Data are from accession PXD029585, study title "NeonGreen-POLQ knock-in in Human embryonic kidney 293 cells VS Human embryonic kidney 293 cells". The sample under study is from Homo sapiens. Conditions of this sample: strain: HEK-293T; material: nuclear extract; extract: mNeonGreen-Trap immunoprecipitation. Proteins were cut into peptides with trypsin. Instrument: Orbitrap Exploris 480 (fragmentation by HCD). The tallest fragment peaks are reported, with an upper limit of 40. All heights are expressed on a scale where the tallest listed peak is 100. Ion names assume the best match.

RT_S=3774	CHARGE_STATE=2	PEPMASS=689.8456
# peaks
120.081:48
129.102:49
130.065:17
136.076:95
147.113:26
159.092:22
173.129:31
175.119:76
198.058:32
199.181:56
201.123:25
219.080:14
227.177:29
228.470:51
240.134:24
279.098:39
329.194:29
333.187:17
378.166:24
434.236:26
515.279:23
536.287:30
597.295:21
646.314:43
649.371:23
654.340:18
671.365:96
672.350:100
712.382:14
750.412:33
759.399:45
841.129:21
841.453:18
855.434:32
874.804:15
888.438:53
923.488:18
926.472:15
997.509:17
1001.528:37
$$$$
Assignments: y1 (175.119), y3 (329.194), y6 (646.314), y7 (759.399), y8 (888.438), y9 (1001.528), b2 (279.098), b3 (378.166), Imm-Y (136.076)
Leading candidate: YDVLELSTEPGR
How sure: 0.99
Elemental formula: C60H95N15O22
Monoisotopic mass: 1377.6776 Da
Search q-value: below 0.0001
Neutral mass: 1377.677 Da